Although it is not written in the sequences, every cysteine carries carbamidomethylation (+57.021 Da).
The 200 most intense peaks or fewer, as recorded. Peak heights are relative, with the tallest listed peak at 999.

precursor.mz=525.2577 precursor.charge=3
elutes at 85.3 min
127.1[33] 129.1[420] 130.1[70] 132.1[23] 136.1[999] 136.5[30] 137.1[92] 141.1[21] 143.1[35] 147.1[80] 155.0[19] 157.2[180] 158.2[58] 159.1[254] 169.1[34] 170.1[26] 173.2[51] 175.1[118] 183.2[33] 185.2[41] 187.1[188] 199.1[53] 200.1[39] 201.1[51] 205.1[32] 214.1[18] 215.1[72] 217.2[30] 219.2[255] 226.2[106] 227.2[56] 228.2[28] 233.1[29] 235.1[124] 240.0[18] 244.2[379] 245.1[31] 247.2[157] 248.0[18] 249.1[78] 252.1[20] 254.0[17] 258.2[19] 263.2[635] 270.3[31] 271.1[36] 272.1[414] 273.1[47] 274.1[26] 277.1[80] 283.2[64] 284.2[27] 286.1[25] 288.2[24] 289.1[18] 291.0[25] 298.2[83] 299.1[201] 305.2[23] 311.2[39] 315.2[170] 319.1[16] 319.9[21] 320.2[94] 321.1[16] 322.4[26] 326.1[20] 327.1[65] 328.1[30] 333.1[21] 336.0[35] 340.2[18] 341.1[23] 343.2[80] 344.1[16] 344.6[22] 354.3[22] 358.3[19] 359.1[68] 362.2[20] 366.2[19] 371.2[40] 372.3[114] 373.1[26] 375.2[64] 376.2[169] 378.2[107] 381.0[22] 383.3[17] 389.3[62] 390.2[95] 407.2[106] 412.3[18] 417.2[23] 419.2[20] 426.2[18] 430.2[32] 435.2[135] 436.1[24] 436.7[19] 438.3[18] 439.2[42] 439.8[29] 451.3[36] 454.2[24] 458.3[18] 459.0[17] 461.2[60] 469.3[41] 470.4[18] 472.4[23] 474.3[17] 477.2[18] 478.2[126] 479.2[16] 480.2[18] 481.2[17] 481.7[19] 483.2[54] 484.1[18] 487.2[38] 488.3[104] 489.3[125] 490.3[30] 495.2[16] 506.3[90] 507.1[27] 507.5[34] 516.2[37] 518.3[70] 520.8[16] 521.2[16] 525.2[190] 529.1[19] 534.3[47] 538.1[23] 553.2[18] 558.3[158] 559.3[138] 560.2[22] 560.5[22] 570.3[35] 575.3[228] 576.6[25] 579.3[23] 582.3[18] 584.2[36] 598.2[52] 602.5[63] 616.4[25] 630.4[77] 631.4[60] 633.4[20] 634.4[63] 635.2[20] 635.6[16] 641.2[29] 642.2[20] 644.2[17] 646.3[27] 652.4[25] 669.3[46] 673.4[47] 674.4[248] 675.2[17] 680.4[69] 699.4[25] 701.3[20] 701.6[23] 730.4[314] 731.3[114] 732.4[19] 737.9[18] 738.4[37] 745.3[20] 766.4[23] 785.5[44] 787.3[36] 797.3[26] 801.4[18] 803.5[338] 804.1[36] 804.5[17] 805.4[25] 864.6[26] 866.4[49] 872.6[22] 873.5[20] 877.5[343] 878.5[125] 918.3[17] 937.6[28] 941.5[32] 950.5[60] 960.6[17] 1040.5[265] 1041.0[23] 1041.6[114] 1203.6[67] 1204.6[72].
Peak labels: 129.1 [a2 or y1-H2O], 136.1 [Y immonium], 147.1 [y1], 157.2 [b2], 159.1 [W immonium], 226.2 [y2-H2O], 244.2 [y2 or a3], 272.1 [b3], 343.2 [a4], 371.2 [b4], 372.3 [y3], 373.1 [y3 iso1], 435.2 [y10^3], 506.3 [a5], 534.3 [b5], 558.3 [y4], 673.4 [y5], 730.4 [y6], 731.3 [y6 iso1], 877.5 [y7], 878.5 [y7 iso1], 1040.5 [y8], 1203.6 [y9]
Top hit: VGDVYYFGDWKPK (near certain)
Modified residues: none
Elemental formula: C77H104N16O20
Explained intensity: 35%
Cleavages seen: 10 of 12
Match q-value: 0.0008
Order taken from the database: V1-G2, K11-P12

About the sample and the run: Sample species: Prymnesium parvum. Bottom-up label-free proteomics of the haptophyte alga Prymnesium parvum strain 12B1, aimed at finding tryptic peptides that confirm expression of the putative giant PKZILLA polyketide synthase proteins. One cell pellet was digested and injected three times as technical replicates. Conditions of this sample: strain: 12B1; material: lyophilized cell pellet; extract: tryptic peptides (urea/SDS lysate). The sample was digested using trypsin. Instrument used: Orbitrap Fusion. Fragmentation used: HCD. The fragment scans are low resolution (about ±0.5 m/z).